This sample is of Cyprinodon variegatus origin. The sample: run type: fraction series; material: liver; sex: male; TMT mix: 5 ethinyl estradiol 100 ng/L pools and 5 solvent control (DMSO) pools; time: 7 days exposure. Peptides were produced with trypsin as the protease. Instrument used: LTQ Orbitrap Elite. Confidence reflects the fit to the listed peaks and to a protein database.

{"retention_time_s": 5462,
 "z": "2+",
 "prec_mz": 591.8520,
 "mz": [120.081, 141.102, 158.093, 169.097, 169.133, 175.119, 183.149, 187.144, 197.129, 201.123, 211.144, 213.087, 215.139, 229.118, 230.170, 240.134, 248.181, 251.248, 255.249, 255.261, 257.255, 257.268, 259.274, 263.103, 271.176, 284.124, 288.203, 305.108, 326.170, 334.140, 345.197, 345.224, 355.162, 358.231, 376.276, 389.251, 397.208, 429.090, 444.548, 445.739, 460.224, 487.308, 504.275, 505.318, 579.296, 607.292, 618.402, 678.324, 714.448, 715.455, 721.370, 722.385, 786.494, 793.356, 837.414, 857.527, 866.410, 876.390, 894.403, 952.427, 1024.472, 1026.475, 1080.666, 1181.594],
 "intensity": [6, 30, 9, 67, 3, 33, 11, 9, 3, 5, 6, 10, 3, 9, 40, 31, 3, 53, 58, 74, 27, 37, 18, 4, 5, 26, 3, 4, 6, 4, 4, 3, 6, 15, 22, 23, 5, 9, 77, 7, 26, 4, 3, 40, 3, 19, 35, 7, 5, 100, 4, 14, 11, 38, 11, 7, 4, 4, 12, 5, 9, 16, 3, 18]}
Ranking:
1. IDPAAPLEK[TMT6plex] (99%)
Modified residues: a TMT 6/10/11-plex tag on K9; Precursor mass error: +3.0 ppm; Explained intensity: 31%; Cleavages seen: 7 of 8; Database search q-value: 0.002; Protein: Alcohol dehydrogenase 1-like (A0A3Q2GMJ4); Residues: 161-169; Taxon: Cyprinodon variegatus; Order taken from the database: I1-D2
Peak assignments:
| m/z | ion |
|---|---|
| 376.276 | y1+ |
| 505.318 | y2+ |
| 618.402 | y3+ |
| 715.455 | y4+ |
| 358.231 | y4++ |
| 786.494 | y5+ |
| 857.527 | y6+ |
| 229.118 | b2+ |
| 326.170 | b3+ |
| 397.208 | b4+ |
| 487.308 | y2-H2O+ |
| 201.123 | a2+ |
| 240.134 | PAA internal |
| 284.124 | DPA internal |
| 355.162 | DPAA internal |
| 230.170 | whole tag |